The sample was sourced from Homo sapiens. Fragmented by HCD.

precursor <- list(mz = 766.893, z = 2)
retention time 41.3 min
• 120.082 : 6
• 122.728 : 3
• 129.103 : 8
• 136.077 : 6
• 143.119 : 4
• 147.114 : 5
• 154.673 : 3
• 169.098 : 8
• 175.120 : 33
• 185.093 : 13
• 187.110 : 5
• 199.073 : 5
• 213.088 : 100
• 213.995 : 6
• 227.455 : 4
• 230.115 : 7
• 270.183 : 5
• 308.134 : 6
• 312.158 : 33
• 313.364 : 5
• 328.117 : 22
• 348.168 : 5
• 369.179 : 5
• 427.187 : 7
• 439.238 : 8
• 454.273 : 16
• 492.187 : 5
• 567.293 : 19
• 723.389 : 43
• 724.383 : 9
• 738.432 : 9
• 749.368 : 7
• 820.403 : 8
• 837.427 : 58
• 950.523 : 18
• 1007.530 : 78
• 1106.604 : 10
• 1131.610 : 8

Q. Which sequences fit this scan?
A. VDPDVGINGVQTYR, 99%

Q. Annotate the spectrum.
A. 175.12 is y1 +R | 439.24 is y3 +TY | 567.29 is y4 +Q | 723.39 is y6 +GV | 837.43 is y7 +N | 950.52 is y8 +I | 1007.53 is y9 +G | 1106.60 is y10 +V | 312.16 is b3 +VDP | 427.19 is b4 +D | 820.40 is y7-NH3 | 187.11 is a2 | 185.09 is internal DP-CO | 213.09 is internal DP | 230.12 is internal QT | 270.18 is internal VGI | 328.12 is internal DPD | 369.18 is internal PDVG | 136.08 is imm Y